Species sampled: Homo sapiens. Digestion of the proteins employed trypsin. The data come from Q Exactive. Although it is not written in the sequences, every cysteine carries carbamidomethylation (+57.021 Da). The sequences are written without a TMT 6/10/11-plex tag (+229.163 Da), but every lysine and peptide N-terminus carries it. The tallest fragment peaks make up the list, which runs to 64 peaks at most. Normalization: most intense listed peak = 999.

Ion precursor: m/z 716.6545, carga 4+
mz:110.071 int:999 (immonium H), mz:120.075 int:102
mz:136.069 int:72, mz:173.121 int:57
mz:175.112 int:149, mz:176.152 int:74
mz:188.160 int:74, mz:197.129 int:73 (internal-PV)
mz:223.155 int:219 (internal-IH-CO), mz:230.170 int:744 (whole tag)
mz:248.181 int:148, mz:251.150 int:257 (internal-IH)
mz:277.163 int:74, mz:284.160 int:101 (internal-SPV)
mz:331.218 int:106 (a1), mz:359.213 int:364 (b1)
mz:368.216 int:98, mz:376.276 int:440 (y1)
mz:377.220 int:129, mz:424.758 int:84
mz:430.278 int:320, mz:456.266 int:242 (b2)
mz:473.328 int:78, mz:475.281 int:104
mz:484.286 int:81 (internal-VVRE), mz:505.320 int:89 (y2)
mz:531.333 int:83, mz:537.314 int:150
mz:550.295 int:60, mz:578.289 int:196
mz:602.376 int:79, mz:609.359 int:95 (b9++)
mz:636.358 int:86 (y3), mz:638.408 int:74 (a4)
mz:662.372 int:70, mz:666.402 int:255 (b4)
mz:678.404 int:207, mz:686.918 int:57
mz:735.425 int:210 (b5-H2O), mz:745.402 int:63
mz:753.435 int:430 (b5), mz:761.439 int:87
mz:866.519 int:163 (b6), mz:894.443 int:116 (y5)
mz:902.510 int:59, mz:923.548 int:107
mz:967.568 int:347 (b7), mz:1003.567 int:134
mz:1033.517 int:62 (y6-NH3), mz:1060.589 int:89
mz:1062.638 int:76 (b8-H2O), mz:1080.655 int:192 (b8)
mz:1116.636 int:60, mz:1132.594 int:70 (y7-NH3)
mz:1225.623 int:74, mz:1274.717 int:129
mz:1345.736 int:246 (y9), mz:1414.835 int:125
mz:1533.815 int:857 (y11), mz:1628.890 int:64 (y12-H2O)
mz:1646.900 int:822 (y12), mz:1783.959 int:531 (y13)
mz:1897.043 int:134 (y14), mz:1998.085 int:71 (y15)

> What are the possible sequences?
EPPLSLTIHLTSPVVREEMEK - 0.99

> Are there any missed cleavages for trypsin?
The sequence shows 1: after R16.